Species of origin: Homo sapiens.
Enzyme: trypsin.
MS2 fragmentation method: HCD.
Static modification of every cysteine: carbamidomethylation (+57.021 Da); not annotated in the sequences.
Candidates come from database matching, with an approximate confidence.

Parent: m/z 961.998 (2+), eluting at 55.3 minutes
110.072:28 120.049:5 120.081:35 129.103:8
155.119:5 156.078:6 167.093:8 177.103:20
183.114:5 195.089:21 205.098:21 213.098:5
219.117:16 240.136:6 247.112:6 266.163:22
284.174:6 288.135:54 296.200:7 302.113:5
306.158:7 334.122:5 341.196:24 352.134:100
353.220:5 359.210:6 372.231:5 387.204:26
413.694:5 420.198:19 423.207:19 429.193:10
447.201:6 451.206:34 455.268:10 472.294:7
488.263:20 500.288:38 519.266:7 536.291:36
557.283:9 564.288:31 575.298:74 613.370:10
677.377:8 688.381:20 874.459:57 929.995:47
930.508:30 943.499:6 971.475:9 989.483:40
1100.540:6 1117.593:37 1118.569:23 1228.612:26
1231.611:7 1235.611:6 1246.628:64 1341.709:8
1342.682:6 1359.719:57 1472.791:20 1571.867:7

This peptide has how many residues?
Length: 16 residues.

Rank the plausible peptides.
  GFM(ox)VLIEKDWISFGHK: 99%

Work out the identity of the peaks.
110.072 = immonium H, 120.081 = immonium F, 129.103 = y1-H2O, 167.093 = int. GH-CO, 177.103 = a2, 195.089 = int. GH, 205.098 = b2, 219.117 = int. M(ox)V-CO, 247.112 = int. M(ox)V, 266.163 = y2-H2O, 284.174 = y2, 288.135 = b3-CH4SO, 302.113 = int. DW, 334.122 = b3-H2O, 341.196 = y3, 352.134 = b3, 387.204 = b4-CH4SO, 423.207 = a4, 429.193 = int. SFGH, 451.206 = b4, 488.263 = y4, 500.288 = b5-CH4SO, 536.291 = a5, 557.283 = y5-H2O, 564.288 = b5, 575.298 = y5, 613.370 = b6-CH4SO, 677.377 = b6, 688.381 = y6, 874.459 = y7, 929.995 = parent-CH4SO++, 971.475 = y8-H2O, 989.483 = y8, 1100.540 = y9-NH3, 1117.593 = y9, 1228.612 = y10-H2O, 1235.611 = b10, 1246.628 = y10, 1341.709 = y11-H2O, 1342.682 = y11-NH3, 1359.719 = y11, 1472.791 = y12, 1571.867 = y13

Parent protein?
Phosphatidylinositol-3,5-bisphosphate 3-phosphatase MTMR6 (MTMR6, Q9Y217), residues 363 to 378; number of other genes with the same peptide: 1.

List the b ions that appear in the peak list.
b2, b3, b4, b5, b6 and b10.

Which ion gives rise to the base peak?
Peak m/z 352.134 -> b3: the first 3 residues (GFM), charge 1+.

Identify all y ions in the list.
y2, y3, y4, y5, y6, y7, y8, y9, y10, y11, y12 and y13.